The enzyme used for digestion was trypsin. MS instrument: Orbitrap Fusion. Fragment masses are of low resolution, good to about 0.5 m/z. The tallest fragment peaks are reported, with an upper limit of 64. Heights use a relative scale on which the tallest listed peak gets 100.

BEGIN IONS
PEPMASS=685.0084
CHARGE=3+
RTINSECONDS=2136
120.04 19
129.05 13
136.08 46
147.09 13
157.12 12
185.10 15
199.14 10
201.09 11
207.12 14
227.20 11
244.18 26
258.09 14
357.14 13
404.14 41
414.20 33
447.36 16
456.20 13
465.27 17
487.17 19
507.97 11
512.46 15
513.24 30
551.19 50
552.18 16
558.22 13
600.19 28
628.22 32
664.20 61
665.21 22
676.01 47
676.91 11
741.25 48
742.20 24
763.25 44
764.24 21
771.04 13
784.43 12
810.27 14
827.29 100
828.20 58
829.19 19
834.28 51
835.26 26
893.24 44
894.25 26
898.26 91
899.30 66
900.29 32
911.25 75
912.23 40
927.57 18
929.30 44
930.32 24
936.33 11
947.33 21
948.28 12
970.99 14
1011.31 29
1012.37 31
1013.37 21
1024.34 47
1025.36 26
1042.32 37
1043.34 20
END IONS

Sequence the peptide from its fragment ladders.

Precursor m/z 685.0084, charge 3+, neutral mass 2052.003 Da.

y series from the C-terminal end, starting value H2O + H+ (19.018):
y1 147.09: +128.07 = K/Q
y2 244.18: +97.09 = P
y3 404.14: +159.96 = C(+57.02)
y4 551.19: +147.05 = a mass that would fit F, or M(+15.99)
y5 664.20: +113.01 = L/I
y6 827.29: +163.09 = Y
y7 898.26: +70.97 = A
y8 1011.31: +113.05 = L/I
The last y ion falls 1041.70 short of MH+, which corresponds to an open gap

b series, read from the N-terminus, beginning at a proton (1.007):
b 513.24: +512.23 = an open gap
b 628.22: +114.98 = D
b 741.25: +113.03 = L/I
b 929.30: +188.05 = a gap that fits G + M, or S + T (order open)
b 1042.32: +113.02 = L/I

These steps get as far as <512.23>DL<188.05>LLAYL<147.05>C[+57.0215]P(K/Q), leaving the gaps open. I and L are not distinguished.

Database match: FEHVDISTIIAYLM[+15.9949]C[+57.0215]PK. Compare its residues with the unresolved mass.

The gap of 512.23 is FEHV, calculated 512.238.
The gap of 188.05 is ST, calculated 188.080.
The gap of 147.05 is M[+15.9949], calculated 147.035.
Its calculated mass is 2052.006 Da, and the precursor gives 2052.003.

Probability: 99%
Annotation: imm F = 120.04, y1-18 = 129.05, imm Y = 136.08, y1 = 147.09, y2 = 244.18, y3 = 404.14, b3 or y6^2 = 414.20, b8-18^2 = 456.20, b8^2 = 465.27, b4 = 513.24, y4 = 551.19, y4+i = 552.18, a5 = 600.19, b5 = 628.22, y5 = 664.20, y5+i = 665.21, b6 = 741.25, b6+i = 742.20, y13^2 = 771.04, b7-18 or y6-17 = 810.27, y6 = 827.29, y7 = 898.26, y7+i = 899.30, b8 = 929.30, b8+i = 930.32, y8 = 1011.31, b9 = 1042.32, b9+i = 1043.34